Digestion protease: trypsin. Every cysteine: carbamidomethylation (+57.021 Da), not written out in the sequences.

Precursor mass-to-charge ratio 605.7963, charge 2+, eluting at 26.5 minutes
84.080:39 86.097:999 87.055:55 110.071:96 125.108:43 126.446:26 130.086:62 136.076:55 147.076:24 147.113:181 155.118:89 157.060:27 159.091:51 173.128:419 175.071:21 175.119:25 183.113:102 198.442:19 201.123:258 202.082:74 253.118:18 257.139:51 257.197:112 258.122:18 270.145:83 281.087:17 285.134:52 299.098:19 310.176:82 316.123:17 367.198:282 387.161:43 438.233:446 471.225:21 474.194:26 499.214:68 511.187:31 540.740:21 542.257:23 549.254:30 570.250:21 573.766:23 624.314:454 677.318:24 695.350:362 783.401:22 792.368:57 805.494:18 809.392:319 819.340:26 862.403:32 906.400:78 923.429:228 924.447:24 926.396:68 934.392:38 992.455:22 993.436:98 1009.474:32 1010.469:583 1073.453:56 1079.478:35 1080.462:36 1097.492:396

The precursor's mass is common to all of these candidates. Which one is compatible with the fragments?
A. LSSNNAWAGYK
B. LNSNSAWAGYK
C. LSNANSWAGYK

Candidate A: LSSNNAWAGYK.

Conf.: confident, 99%
Labelled peaks: 84.08 (K-NH3 immonium); 86.10 (L/I immonium); 87.06 (N immonium); 130.09 (y1-NH3); 136.08 (Y immonium); 147.08 (internal-SS-CO); 147.11 (y1); 157.06 (internal-SS-H2O); 159.09 (W immonium); 173.13 (a2); 175.07 (internal-SS); 183.11 (b2-H2O); 201.12 (b2); 202.08 (internal-SN); 258.12 (internal-AW); 270.15 (b3-H2O); 310.18 (y2); 316.12 (internal-SNN); 367.20 (y3); 387.16 (internal-SNNA); 438.23 (y4); 499.21 (b5-NH3); 540.74 (y10-NH3++); 549.25 (y10++); 570.25 (b6-NH3); 624.31 (y5); 695.35 (y6); 792.37 (y7-NH3); 809.39 (y7); 906.40 (y8-NH3); 923.43 (y8); 992.46 (y9-H2O); 993.44 (y9-NH3); 1010.47 (y9); 1079.48 (y10-H2O); 1080.46 (y10-NH3); 1097.49 (y10)